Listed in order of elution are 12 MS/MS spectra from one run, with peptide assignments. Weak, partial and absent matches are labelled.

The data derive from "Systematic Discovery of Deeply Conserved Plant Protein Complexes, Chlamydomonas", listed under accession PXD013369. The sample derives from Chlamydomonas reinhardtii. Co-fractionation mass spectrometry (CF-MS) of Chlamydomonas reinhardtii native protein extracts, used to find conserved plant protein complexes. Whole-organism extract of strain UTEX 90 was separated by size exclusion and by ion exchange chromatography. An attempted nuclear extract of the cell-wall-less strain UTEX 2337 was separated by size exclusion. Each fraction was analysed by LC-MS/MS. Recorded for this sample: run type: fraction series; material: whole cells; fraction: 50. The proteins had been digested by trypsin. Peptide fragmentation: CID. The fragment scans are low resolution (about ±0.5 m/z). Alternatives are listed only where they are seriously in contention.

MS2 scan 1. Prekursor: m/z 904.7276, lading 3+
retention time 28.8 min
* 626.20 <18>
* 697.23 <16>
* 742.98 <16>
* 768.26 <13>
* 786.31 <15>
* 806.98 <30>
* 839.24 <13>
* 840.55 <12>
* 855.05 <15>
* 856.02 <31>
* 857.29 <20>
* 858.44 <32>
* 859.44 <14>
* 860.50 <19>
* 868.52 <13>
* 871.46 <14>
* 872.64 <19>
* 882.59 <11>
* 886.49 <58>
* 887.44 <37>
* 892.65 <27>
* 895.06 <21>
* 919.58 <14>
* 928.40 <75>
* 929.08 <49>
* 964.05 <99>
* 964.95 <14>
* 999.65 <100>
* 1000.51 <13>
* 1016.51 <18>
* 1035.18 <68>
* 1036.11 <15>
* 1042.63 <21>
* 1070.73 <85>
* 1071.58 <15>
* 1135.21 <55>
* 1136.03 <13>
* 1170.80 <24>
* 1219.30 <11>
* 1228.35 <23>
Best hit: no confident match

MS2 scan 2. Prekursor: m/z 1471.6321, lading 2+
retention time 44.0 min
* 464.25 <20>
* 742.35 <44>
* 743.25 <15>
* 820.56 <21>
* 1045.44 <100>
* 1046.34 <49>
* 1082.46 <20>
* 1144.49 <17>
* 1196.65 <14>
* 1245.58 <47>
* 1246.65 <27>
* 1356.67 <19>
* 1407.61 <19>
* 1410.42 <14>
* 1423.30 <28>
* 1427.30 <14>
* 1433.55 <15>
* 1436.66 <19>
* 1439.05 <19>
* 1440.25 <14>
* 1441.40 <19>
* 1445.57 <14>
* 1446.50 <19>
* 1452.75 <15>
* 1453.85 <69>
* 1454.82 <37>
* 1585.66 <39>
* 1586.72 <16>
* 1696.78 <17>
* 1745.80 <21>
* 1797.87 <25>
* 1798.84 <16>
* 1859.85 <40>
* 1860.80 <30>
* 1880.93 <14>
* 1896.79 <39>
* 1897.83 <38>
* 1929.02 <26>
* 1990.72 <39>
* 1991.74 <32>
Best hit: KQGYETIMMNC[Carbamidomethyl]NPETVSTDYDTSTR with an M+1 precursor, 85%; else other, 15%
Explained peaks: 464.25 [y4], 742.35 [y6], 743.25 [y6 isotope], 820.56 [b7], 1045.44 [y9], 1046.34 [y9 isotope], 1082.46 [b9], 1144.49 [y10], 1196.65 [b10], 1245.58 [y11], 1246.65 [y11 isotope], 1356.67 [b11], 1452.75 [b12-H2O], 1585.66 [y14], 1586.72 [y14 isotope], 1696.78 [b14], 1745.80 [y15], 1797.87 [b15], 1798.84 [b15 isotope], 1859.85 [y16], 1860.80 [y16 isotope], 1896.79 [b16], 1897.83 [b16 isotope], 1990.72 [y17], 1991.74 [y17 isotope]

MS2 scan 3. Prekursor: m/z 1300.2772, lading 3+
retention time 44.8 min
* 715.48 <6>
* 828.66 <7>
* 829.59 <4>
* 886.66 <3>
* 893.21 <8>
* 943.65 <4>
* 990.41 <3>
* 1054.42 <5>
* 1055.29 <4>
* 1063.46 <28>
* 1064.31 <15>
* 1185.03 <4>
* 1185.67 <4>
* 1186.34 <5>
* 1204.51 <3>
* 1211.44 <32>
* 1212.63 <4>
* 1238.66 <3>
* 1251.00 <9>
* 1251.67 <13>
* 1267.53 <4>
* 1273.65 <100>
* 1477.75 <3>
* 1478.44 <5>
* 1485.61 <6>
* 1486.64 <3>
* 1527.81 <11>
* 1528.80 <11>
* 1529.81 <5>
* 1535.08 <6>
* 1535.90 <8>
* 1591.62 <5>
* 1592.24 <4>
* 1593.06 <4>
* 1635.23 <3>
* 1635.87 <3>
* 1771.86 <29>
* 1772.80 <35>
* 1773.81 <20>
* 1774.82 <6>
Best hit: ASKPEDWDEREEIADPEDKKPEGWDDIPATIADK with an M+3 precursor, 60%; else other, 40%
Explained peaks: 715.48 [y7], 886.66 [b15++], 943.65 [y9], 1063.46 [y19++], 1185.03 [b20++], 1251.00 [b33+++], 1527.81 [y14], 1528.80 [y14 isotope], 1535.08 [b26++], 1591.62 [b27++], 1771.86 [b15]

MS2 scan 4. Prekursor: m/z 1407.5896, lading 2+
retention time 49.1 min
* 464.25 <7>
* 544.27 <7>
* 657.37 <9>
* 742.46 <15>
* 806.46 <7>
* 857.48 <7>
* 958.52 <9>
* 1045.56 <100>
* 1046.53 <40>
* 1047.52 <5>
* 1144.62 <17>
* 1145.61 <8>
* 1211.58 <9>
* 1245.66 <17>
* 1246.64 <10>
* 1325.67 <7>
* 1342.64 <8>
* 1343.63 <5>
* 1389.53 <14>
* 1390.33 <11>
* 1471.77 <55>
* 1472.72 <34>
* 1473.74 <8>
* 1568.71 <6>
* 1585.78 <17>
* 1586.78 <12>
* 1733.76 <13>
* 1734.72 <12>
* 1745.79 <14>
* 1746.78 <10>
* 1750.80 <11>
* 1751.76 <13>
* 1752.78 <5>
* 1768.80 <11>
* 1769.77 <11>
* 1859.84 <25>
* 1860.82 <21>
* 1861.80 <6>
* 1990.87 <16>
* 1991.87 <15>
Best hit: QGYETIMMNC[Carbamidomethyl]NPETVSTDYDTSTR with an M+1 precursor, 98%
Explained peaks: 464.25 [y4], 742.46 [y6], 806.46 [b7-NH3], 857.48 [y7], 958.52 [y8], 1045.56 [y9], 1046.53 [y9 isotope], 1144.62 [y10], 1145.61 [y10 isotope], 1211.58 [b10-NH3], 1245.66 [y11], 1246.64 [y11 isotope], 1325.67 [b11-NH3], 1342.64 [b11], 1343.63 [b11 isotope], 1471.77 [y13], 1472.72 [y13 isotope], 1585.78 [y14], 1586.78 [y14 isotope], 1745.79 [y15], 1746.78 [y15 isotope], 1750.80 [b15-H2O], 1751.76 [b15-NH3], 1752.78 [b15-NH3 isotope], 1768.80 [b15], 1769.77 [b15 isotope], 1859.84 [y16], 1860.82 [y16 isotope], 1990.87 [y17], 1991.87 [y17 isotope]

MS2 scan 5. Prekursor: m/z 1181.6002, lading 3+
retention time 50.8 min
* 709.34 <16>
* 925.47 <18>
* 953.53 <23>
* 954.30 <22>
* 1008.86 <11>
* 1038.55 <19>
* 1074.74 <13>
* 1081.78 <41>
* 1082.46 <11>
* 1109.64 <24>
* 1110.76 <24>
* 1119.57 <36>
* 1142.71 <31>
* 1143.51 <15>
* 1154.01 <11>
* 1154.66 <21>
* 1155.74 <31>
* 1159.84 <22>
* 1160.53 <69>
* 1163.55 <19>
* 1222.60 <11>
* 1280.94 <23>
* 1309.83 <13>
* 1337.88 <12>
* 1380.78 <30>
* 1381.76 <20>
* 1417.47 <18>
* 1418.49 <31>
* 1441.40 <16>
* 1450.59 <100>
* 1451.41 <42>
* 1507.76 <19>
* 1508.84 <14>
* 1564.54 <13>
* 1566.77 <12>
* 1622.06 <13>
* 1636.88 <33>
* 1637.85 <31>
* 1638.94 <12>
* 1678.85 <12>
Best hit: SVLDNNPELYIHLQPNKADGTLAITDSGIGM[Oxidation]TK with an M+1 precursor, 35%; else SVLDNNPELYIHLQPN[Deamidated]KADGTLAITDSGIGM[Oxidation]TK, 25%; else SVLDNNPELYIHLQ[Deamidated]PNKADGTLAITDSGIGM[Oxidation]TK, 20%; else SVLDNN[Deamidated]PELYIHLQPNKADGTLAITDSGIGM[Oxidation]TK, 5%
Either deamidation, or the instrument picked a heavier isotope.
Explained peaks, assuming the first: 709.34 [y7], 925.47 [y9], 953.53 [y19++], 1038.55 [y10], 1081.78 [b19++], 1109.64 [y11], 1119.57 [y31+++], 1142.71 [y22++], 1160.53 [b21++], 1222.60 [y12], 1280.94 [y24++], 1380.78 [y14], 1381.76 [y14 isotope], 1417.47 [b26++], 1441.40 [y27-H2O++], 1450.59 [y27++], 1507.76 [y28++], 1564.54 [y29++], 1566.77 [y16], 1622.06 [y30++], 1636.88 [b14], 1637.85 [b14 isotope]

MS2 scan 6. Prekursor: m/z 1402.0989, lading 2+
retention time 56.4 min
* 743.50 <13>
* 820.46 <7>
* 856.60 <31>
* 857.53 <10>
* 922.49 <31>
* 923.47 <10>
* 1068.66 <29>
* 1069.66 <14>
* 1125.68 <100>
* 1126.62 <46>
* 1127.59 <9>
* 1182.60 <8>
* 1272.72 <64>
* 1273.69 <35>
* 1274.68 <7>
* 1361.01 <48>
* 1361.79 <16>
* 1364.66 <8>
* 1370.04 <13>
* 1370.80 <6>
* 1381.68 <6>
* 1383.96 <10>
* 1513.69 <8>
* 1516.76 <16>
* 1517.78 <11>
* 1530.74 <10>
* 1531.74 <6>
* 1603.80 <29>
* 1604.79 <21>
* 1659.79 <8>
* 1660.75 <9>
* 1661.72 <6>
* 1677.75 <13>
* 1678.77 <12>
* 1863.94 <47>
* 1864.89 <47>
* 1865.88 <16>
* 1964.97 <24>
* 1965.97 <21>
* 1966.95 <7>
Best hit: QM[Oxidation]GEFGGDTPYSIMFGPDIC[Carbamidomethyl]GYSTR with an M+1 precursor, 90%
Explained peaks: 743.50 [y6], 820.46 [b8-H2O], 856.60 [y7], 857.53 [y7 isotope], 922.49 [b9-NH3], 923.47 [b9-NH3 isotope], 1068.66 [y9], 1069.66 [y9 isotope], 1125.68 [y10], 1126.62 [y10 isotope], 1182.60 [b11-NH3], 1272.72 [y11], 1273.69 [y11 isotope], 1381.68 [b13-H2O], 1513.69 [b14-NH3], 1516.76 [y13], 1517.78 [y13 isotope], 1530.74 [b14], 1531.74 [b14 isotope], 1603.80 [y14], 1604.79 [y14 isotope], 1659.79 [b15-H2O], 1677.75 [b15], 1678.77 [b15 isotope], 1863.94 [y16], 1864.89 [y16 isotope], 1964.97 [y17], 1965.97 [y17 isotope]

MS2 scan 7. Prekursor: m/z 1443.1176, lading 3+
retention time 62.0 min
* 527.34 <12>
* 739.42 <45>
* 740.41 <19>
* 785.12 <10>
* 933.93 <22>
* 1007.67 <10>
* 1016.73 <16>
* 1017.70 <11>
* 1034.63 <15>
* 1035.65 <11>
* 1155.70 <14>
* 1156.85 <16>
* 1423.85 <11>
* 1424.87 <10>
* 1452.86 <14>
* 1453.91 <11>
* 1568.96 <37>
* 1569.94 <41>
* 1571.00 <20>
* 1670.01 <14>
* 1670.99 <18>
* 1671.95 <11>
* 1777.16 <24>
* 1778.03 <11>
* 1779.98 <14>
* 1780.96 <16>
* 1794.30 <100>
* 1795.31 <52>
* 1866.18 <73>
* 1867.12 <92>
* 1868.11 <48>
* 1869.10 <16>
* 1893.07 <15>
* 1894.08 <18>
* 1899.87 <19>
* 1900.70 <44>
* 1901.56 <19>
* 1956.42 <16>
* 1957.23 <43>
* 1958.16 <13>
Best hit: AAIRDPDPVVFLENEILYGQAFPVTPQVLDKDFVLPIGK with an M+3 precursor, 55%; else AAIRDPDPVVFLENEILYGQAFPVTPQ[Deamidated]VLDKDFVLPIGK with an M+2 precursor, 20%; else AAIRDPDPVVFLEN[Deamidated]EILYGQAFPVTPQVLDKDFVLPIGK with an M+2 precursor, 10%; else other, 15%
Either deamidation, or the instrument picked a heavier isotope.
Explained peaks, assuming the first: 527.34 [b5 or y5], 739.42 [b7], 740.41 [b7 isotope], 785.12 [y14++], 933.93 [y17++], 1016.73 [y9], 1017.70 [y9 isotope], 1034.63 [b10], 1035.65 [b10 isotope], 1156.85 [b21++], 1423.85 [b13], 1424.87 [b13 isotope], 1568.96 [y14], 1569.94 [y14 isotope], 1670.01 [y15], 1670.99 [y15 isotope], 1779.98 [b16], 1780.96 [b16 isotope], 1866.18 [y17], 1867.12 [y17 isotope], 1893.07 [b17], 1894.08 [b17 isotope], 1899.87 [y34++ or b34++], 1956.42 [b35++], 1957.23 [y35++]

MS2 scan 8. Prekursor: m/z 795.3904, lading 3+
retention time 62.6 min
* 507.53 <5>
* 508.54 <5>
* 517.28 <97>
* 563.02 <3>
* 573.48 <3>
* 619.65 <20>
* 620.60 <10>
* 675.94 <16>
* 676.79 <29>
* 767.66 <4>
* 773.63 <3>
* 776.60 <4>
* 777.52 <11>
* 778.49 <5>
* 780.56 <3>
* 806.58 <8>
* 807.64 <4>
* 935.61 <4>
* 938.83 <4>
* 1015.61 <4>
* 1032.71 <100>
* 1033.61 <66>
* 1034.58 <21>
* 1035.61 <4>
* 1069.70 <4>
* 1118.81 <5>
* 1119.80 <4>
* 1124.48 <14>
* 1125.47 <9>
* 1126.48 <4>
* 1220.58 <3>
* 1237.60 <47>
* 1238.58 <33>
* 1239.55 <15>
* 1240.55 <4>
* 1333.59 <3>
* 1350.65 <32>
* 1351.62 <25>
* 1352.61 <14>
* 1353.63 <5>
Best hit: VFIMDNC[Carbamidomethyl]EDLIPEWLNFVK with an M+2 precursor, 85%; else other, 15%
Explained peaks: 507.53 [y4], 517.28 [y8++], 563.02 [b9++], 573.48 [y9++], 619.65 [b10++], 675.94 [b11++], 806.58 [y6], 807.64 [y6 isotope], 935.61 [y7], 938.83 [b15++], 1015.61 [y8-NH3], 1032.71 [y8], 1033.61 [y8 isotope], 1118.81 [b18++], 1124.48 [b9], 1125.47 [b9 isotope], 1220.58 [b10-NH3], 1237.60 [b10], 1238.58 [b10 isotope], 1350.65 [b11], 1351.62 [b11 isotope]

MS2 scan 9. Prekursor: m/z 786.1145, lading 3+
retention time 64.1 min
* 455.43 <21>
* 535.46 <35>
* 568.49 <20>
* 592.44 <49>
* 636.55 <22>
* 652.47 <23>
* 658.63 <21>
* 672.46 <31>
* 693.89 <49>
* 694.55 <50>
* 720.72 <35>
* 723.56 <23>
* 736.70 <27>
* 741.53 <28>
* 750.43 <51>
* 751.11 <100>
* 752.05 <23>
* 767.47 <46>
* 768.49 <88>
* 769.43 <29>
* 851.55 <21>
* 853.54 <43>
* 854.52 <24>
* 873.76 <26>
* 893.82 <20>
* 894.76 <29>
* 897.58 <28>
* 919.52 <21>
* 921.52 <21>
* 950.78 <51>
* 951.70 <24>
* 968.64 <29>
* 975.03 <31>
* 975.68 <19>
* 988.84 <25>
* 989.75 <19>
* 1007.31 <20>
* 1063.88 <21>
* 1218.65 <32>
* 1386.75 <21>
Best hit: DILLLDVAPLSLGIETVGGVMTK with an M+2 precursor, 90%
Explained peaks: 455.43 [b4], 535.46 [y5], 568.49 [b5], 592.44 [y6], 853.54 [b8], 854.52 [b8 isotope], 921.52 [y9], 950.78 [y19++ or b9], 988.84 [b20++], 1007.31 [y20++], 1063.88 [y21++ or b10]

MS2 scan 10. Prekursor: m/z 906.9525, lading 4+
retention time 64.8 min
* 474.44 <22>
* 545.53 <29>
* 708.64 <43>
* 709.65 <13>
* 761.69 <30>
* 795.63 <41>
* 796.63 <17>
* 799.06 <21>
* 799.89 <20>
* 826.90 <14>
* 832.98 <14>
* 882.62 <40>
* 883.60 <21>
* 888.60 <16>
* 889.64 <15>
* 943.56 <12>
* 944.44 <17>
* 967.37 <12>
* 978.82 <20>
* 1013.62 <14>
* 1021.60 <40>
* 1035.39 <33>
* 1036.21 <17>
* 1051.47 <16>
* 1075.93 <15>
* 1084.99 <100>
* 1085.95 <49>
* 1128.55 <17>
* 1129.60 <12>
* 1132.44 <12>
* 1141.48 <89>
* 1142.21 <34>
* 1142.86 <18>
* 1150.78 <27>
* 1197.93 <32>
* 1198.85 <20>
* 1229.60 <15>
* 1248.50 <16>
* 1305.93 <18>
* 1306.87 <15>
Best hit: IALTTAEYLAYEC[Carbamidomethyl]GYHVLVILTDMSSYADALR with an M+2 precursor, 90%
Explained peaks: 474.44 [y4], 545.53 [y5], 708.64 [y6], 709.65 [y6 isotope], 795.63 [y7], 796.63 [y7 isotope], 882.62 [y8], 883.60 [y8 isotope], 978.82 [b17++], 1013.62 [y9], 1035.39 [b18++], 1075.93 [b19-H2O++ or y28+++], 1084.99 [b19++], 1128.55 [y10], 1129.60 [y10 isotope], 1132.44 [b20-H2O++], 1141.48 [b20++], 1142.86 [y20++], 1197.93 [b21++], 1229.60 [y11], 1248.50 [b22++], 1305.93 [b23++]

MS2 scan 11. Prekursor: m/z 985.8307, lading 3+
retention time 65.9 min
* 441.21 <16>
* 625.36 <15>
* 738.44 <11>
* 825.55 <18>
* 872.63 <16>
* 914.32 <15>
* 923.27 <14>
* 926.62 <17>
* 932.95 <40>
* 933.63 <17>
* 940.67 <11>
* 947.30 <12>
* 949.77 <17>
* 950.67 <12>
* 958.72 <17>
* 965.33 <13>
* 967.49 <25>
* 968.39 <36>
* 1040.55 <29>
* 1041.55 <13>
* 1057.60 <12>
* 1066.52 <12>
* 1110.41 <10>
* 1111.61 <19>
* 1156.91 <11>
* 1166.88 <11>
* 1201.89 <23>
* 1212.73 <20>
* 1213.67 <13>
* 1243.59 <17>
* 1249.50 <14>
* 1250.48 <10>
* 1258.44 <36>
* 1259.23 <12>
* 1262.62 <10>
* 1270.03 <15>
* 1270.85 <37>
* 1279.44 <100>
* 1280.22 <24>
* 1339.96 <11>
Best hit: ELGVPIIMHDYLTGGFTANTSLAIYCR, 90%
Explained peaks: 441.21 [y3], 625.36 [y5], 738.44 [y6], 825.55 [y7 or a8], 872.63 [b16++], 923.27 [b17++], 926.62 [y8], 949.77 [b18-H2O++], 958.72 [b18++], 1040.55 [y9], 1041.55 [y9 isotope], 1066.52 [b20++], 1111.61 [y10], 1201.89 [b23++], 1212.73 [y11], 1213.67 [y11 isotope], 1258.44 [b24++], 1279.44 [y23++], 1339.96 [b25++]

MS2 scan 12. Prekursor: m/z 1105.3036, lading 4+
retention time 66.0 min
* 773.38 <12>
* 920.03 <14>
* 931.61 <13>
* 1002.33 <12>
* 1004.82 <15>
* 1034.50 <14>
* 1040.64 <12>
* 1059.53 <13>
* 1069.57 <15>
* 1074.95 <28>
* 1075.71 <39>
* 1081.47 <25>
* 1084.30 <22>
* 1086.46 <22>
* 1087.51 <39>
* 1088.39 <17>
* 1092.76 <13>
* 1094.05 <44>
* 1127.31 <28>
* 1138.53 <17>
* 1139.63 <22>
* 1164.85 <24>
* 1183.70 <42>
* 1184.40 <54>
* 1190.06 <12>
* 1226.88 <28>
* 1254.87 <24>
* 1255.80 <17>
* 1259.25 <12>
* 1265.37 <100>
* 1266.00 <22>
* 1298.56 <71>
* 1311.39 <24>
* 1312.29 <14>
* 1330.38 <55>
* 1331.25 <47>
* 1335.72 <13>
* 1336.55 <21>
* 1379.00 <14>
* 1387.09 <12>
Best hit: IAVELVDEGLVDEDEAVLMVEPGHLDQLLHPQFANEAAYK with an M+1 precursor, 85%; else other, 15%
Explained peaks: 1094.05 [y29+++ or b30+++], 1138.53 [y10], 1139.63 [y20++], 1164.85 [y31+++], 1183.70 [b22++ or y32+++], 1226.88 [y33+++], 1254.87 [y22++], 1265.37 [y34+++], 1311.39 [y23++], 1379.00 [y37+++]